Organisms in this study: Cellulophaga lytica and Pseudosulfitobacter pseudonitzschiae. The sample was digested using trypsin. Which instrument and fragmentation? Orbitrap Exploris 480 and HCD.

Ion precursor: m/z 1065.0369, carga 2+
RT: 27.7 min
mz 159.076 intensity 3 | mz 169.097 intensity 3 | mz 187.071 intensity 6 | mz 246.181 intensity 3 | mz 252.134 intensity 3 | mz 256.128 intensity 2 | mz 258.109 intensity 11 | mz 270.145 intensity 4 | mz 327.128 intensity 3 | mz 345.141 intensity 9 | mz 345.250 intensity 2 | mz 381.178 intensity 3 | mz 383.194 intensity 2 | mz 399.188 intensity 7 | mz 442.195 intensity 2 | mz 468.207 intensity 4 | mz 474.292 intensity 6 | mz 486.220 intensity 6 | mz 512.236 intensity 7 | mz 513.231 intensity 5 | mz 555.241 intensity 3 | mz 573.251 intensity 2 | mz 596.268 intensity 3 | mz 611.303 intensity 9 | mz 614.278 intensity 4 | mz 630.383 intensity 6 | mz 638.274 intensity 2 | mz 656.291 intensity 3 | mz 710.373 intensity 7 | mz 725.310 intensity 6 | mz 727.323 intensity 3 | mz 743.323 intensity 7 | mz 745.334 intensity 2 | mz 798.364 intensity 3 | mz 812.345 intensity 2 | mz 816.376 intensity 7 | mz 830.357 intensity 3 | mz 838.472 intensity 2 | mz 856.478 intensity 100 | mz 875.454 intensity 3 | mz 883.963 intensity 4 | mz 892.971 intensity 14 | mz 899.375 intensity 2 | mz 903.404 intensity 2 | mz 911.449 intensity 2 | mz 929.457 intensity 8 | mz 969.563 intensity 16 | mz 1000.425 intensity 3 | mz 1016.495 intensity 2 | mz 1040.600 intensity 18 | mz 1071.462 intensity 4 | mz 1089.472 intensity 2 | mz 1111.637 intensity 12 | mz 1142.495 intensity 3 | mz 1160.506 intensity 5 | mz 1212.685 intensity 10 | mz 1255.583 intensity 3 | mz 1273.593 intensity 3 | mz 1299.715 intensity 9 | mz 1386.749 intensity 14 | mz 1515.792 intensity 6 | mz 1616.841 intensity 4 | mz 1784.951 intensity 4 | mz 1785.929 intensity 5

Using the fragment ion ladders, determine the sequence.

The neutral mass is 2128.059 Da for the 2+ precursor at m/z 1065.0369.

y series, reading in from the C-terminus, initial value water plus a proton (19.018):
y2 246.181: +227.163 = a gap consistent with K + V
y3 345.250: +99.069 = V
y4 474.292: +129.042 = E
y? 630.383: +156.091 = a gap consistent with R, or G + V
y? 856.478: +226.095 = a gap consistent with E + P
y? 969.563: +113.085 = L/I
y? 1040.600: +71.037 = A
y? 1111.637: +71.037 = A
y? 1212.685: +101.048 = T
y? 1299.715: +87.030 = S
y? 1386.749: +87.034 = S
y? 1515.792: +129.043 = E
y? 1616.841: +101.049 = T
Final y -> MH+: 512.23 = a stretch that the mass alone does not identify

Beginning at a proton (1.007), read the b ions from the N-terminus:
b? 187.071: +186.064 = a gap consistent with W, or A + D, or E + G
b? 258.109: +71.038 = A
b? 345.141: +87.032 = S
b? 442.195: +97.054 = P
b? 513.231: +71.036 = A
b? 614.278: +101.047 = T
b? 743.323: +129.045 = E
b? 830.357: +87.034 = S
b? 1089.472: +259.115 = a gap consistent with C + R, or M + Q
b? 1160.506: +71.034 = A
b? 1273.593: +113.087 = L/I

Putting the steps together: <gap 186.064>ASPATESSTAAL<gap 226.095><gap 156.091>EV<gap 227.163>. This is not a full sequence. Any L could be I.

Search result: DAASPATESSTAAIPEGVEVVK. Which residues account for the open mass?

- DA: calculated 186.064, observed 186.064
- PE: calculated 226.095, observed 226.095
- GV: calculated 156.090, observed 156.091
- VK: calculated 227.163, observed 227.163
Peptide mass: 2128.054 Da (calculated).

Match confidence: very strong, 99%
Fragment matches: y8 856.478 | y10 1040.600 | y9 969.563 | y14 1386.749 | y18++ 892.971 | y11 1111.637 | b3 258.109 | y12 1212.685 | y13 1299.715 | b4 345.141 | internal PEGVEV 611.303 | internal PEGVE 512.236 | internal PATE 399.188 | b8 743.323 | y15 1515.792 | y6 630.383 | b8-H2O 725.310 | b2 187.071 | y4 474.292 | internal PATES 486.220 | b13 1160.506 | b6 513.231 | y16 1616.841 | y18-H2O++ 883.963 | internal PAT 270.145 | b7 614.278 | b12-H2O 1071.462 | b9 830.357 | b13-H2O 1142.495 | a2 159.076 | y2 246.181 | b7-H2O 596.268 | b4-H2O 327.128 | b11-H2O 1000.425 | internal PA 169.097 | internal PAT-H2O 252.134 | b14 1273.593 | b14-H2O 1255.583 | internal PATESS 573.251 | y3 345.250 | b12 1089.472 | b5 442.195 | internal ASP 256.128 | b9-H2O 812.345 | internal PEGV 383.194 | y8-H2O 838.472 | b10-H2O 899.375